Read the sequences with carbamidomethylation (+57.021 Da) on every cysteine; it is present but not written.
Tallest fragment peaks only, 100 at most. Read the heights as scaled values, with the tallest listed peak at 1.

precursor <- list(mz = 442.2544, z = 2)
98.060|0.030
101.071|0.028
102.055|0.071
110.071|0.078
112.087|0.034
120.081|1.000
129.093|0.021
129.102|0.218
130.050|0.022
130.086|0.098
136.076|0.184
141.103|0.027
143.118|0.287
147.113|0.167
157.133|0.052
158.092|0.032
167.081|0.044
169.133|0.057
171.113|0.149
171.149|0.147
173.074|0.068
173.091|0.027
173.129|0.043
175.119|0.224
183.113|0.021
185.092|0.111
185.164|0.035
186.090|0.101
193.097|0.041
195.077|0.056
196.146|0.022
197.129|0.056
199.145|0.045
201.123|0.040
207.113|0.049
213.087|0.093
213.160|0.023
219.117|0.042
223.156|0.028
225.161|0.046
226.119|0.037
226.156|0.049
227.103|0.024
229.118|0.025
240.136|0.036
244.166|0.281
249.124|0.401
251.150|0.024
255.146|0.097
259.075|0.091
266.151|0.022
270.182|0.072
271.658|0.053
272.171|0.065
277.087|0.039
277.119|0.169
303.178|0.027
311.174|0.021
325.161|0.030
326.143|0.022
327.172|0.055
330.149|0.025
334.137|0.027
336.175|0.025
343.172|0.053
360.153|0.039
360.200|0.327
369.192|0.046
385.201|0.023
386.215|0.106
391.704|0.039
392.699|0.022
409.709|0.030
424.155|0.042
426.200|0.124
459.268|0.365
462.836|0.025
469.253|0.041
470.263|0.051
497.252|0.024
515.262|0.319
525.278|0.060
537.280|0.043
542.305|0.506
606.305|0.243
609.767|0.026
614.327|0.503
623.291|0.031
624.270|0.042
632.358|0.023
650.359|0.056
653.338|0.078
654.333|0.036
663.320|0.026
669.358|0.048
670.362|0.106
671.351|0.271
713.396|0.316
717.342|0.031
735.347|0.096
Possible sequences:
* GLVVENPR	confident, 99%
Modified residues: none; Chemical formula: C38H66N12O12; Monoisotopic mass: 882.4923 Da; Bond coverage: 6 of 7; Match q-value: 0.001; Residues the ladder does not order: G1-L2
Annotation: 175.119 -> y1, 272.171 -> y2, 386.215 -> y3, 515.262 -> y4, 614.327 -> y5, 713.396 -> y6, 171.113 -> b2, 270.182 -> b3, 158.092 -> y1-NH3, 255.146 -> y2-NH3, 369.192 -> y3-NH3, 497.252 -> y4-H2O, 143.118 -> a2, 102.055 -> immonium E, 112.087 -> immonium R-NH3

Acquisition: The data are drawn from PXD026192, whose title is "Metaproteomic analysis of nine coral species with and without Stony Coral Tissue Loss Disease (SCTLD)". Conditions of this sample: organism: Colpophyllia natans; material: coral nubbin (tissue with skeleton). The enzyme used for digestion was trypsin. Acquisition instrument: Orbitrap Fusion Lumos.